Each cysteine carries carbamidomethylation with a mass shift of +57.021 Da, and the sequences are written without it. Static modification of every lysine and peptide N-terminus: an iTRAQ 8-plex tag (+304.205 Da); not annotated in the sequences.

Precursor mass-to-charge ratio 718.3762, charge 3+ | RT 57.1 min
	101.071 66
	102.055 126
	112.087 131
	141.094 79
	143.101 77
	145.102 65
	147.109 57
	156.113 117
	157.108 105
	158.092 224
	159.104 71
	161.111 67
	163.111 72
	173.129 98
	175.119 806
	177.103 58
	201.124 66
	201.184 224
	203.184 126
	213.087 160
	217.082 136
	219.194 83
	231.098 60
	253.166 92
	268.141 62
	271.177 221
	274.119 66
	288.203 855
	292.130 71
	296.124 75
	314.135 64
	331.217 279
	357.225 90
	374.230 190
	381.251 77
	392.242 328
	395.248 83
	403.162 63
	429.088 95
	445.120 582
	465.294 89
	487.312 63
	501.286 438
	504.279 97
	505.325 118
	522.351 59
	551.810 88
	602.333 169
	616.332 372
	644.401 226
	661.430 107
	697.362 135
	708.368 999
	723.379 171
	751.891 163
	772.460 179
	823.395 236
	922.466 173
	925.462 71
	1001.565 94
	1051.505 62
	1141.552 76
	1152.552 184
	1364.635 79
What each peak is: y1 = 175.119; y2 = 288.203; y4 = 504.279; y6 = 708.368; y7 = 823.395; y8 = 922.466; y9 = 1051.505; y10 = 1152.552; y12 = 1364.635; b1 = 392.242; b2 = 505.325; b3 = 661.430; b3^2+ = 331.217; b4^2+ = 395.248; b6 = 1001.565; b6^2+ = 501.286; b7^2+ = 551.810; b8^2+ = 616.332; b10^2+ = 723.379; b11^2+ = 751.891; y1-H2O = 157.108; y1-NH3 = 158.092; y2-NH3 = 271.177; b2-H2O = 487.312; b3-NH3 = 644.401; b4-NH3 = 772.460; internal PD = 213.087; internal DT = 217.082; internal TE = 231.098; internal GFS-H2O = 274.119; internal GFS = 292.130; internal PDT-H2O = 296.124; internal PDT = 314.135; Q immonium = 101.071; E immonium = 102.055; R-NH3 immonium = 112.087
Suggested sequence: SIRQPDTEVDGFSELR
Est. probability: 0.99
Modified residues: only the fixed ones; Monoisotopic mass: 2152.1067 Da; Mass error: +0.0 ppm; Bonds covered: 13 of 15; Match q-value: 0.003; From protein: Poly [ADP-ribose] polymerase 1 (Parp1, P27008); Neutral mass: 2152.107 Da; Order not shown by the fragments: P5-D6, S13-E14

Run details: The sample was obtained from Rattus rattus. Sample conditions: material: INS-1E insulinoma cells; strain: INS-1E. The proteins had been digested by trypsin. Mass spectrometer: LTQ Orbitrap Velos. Fragmentation method: HCD.